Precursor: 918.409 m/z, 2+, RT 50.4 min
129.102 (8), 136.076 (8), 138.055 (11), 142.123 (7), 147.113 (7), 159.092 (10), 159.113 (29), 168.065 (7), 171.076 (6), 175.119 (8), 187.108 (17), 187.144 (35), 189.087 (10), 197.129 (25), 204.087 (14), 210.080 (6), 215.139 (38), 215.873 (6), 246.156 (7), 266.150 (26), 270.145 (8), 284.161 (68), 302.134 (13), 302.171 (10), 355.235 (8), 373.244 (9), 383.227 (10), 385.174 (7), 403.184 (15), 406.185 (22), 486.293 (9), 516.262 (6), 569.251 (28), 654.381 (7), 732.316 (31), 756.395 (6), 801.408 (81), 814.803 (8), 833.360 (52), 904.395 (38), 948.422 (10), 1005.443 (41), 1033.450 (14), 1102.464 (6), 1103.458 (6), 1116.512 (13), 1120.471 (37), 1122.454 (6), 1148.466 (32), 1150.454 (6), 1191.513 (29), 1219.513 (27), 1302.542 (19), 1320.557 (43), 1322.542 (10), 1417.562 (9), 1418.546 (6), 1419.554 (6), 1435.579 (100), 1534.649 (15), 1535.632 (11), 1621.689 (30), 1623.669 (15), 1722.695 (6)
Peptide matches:
#1 ITSVDT(fo)ADTATYYC(cam)AR, good
Elemental formula: C77H118N20O30S | Theoretical neutral mass: 1834.8043 Da | Share of listed intensity explained: 68% | Backbone bonds with an ion: 14 of 15 | Species: Mus musculus | Residues whose order the peaks leave open: I1-T2
What each peak is:
129.102 8 n/a
136.076 8 immonium Y
138.055 11 n/a
142.123 7 n/a
147.113 7 n/a
159.092 10 n/a
159.113 29 internal-SV-CO
168.065 7 n/a
171.076 6 internal-TS-H2O
175.119 8 y1
187.108 17 internal-SV
187.144 35 a2
189.087 10 internal-TS
197.129 25 b2-H2O
204.087 14 n/a
210.080 6 n/a
215.139 38 b2
215.873 6 n/a
246.156 7 y2
266.150 26 n/a
270.145 8 n/a
284.161 68 b3-H2O
302.134 13 internal-SVD
302.171 10 b3
355.235 8 n/a
373.244 9 n/a
383.227 10 b4-H2O
385.174 7 n/a
403.184 15 internal-TSVD
406.185 22 y3
486.293 9 n/a
516.262 6 b5
569.251 28 y4
654.381 7 n/a
732.316 31 y5
756.395 6 n/a
801.408 81 n/a
814.803 8 n/a
833.360 52 y6
904.395 38 y7
948.422 10 n/a
1005.443 41 y8
1033.450 14 n/a
1102.464 6 y9-H2O
1103.458 6 y9-NH3
1116.512 13 n/a
1120.471 37 y9
1122.454 6 n/a
1148.466 32 n/a
1150.454 6 n/a
1191.513 29 y10
1219.513 27 n/a
1302.542 19 y11-H2O
1320.557 43 y11
1322.542 10 n/a
1417.562 9 y12-H2O
1418.546 6 y12-NH3
1419.554 6 y12-NH3 M+1
1435.579 100 y12
1534.649 15 y13
1535.632 11 n/a
1621.689 30 y14
1623.669 15 n/a
1722.695 6 n/a

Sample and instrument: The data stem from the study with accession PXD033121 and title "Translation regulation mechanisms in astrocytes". Derived from Mus musculus. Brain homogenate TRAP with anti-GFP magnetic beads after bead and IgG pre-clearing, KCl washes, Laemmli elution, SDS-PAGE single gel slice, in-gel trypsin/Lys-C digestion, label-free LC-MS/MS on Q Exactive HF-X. The proteins were cleaved with trypsin. Frag. method: HCD.